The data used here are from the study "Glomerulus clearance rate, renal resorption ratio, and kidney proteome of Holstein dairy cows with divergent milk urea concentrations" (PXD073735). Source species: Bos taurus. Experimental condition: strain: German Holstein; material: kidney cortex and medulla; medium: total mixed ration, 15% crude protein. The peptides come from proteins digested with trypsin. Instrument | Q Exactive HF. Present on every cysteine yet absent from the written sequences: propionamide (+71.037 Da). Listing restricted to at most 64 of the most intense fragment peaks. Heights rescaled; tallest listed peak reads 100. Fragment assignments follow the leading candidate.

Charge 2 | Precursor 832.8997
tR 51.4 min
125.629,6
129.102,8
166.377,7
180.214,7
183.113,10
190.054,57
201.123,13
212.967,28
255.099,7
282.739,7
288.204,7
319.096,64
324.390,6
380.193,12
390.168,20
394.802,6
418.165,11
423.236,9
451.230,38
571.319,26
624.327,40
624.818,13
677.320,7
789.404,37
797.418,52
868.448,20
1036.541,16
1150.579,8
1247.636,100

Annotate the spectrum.
* 288.20 = y2
* 571.32 = y5
* 797.42 = y7
* 868.45 = y8
* 1036.54 = y10
* 1150.58 = y12
* 1247.64 = y13
* 624.33 = y13²⁺
* 190.05 = b1
* 319.10 = b2
* 418.17 = b3
* 255.10 = b2-CH4SO
* 390.17 = a3
* 380.19 = int PGGPA
* 451.23 = int PGGPAA

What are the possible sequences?
(ac)-M(ox)EVPGGPAAPEPGEIR
Confidence: high

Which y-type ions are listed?
y2, y5, y7, y8, y10, y12 and y13.

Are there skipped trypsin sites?
Count: 0.